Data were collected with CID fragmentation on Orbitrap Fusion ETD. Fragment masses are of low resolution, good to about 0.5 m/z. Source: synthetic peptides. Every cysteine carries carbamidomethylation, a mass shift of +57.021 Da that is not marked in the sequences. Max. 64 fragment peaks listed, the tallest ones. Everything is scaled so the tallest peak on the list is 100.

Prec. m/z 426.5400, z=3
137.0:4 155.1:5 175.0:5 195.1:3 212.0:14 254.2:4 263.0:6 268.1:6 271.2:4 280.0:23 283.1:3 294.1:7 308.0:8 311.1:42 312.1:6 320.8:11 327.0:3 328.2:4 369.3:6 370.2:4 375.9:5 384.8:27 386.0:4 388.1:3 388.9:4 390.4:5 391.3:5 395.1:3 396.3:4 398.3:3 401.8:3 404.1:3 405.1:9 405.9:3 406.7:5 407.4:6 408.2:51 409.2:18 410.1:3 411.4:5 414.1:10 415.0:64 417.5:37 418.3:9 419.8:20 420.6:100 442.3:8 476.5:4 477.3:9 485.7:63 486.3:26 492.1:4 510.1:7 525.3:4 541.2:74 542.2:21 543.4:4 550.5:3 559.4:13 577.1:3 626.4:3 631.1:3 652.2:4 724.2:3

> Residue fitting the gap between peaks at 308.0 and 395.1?
It works out to 87.1, which fits serine (S) (residue mass 87.0).

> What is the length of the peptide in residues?
10 residues.

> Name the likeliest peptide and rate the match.
CFSDLTNHKR
Conf.: very high
Alternatives: none in contention

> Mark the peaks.
420.6 [precursor-H2O+++], 485.7 [y8++], 384.8 [y6++], 280.0 [a2+], 419.8 [b7++], 559.4 [y9++], 308.0 [b2+], 510.1 [b4+], 175.0 [y1+], 395.1 [b3+], 724.2 [b6+]